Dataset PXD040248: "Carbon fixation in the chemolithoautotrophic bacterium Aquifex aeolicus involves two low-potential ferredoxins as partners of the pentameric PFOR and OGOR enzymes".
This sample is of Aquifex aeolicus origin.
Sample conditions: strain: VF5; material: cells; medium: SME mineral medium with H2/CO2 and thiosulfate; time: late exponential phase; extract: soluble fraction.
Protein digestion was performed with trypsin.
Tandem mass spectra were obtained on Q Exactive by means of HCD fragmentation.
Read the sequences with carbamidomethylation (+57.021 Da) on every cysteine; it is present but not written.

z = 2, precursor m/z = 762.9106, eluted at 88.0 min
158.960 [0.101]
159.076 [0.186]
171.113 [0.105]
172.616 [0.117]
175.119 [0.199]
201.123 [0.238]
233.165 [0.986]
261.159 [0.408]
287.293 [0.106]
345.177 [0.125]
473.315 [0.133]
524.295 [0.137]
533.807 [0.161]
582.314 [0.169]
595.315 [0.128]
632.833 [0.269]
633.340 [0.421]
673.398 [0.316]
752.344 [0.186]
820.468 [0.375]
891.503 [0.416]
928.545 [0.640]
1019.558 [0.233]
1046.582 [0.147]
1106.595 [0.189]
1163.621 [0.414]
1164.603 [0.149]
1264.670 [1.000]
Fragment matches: {"175.119": "y1 +R", "473.315": "y4 +AVK", "673.398": "y6 +AE", "820.468": "y7 +F", "891.503": "y8 +A", "1019.558": "y9 +Q", "1106.595": "y10 +S", "1163.621": "y11 +G", "582.314": "y11++", "1264.670": "y12 +T", "632.833": "y12++", "261.159": "b2 +FI", "233.165": "a2", "159.076": "TG internal", "171.113": "AV internal"}
Sequences that fit: {"FITGSQAFAEAVKR": 0.99}
PTMs: none; Calculated monoisotopic mass: 1523.8096 Da; Precursor error: -2.0 ppm; Observed mass: 1523.807 Da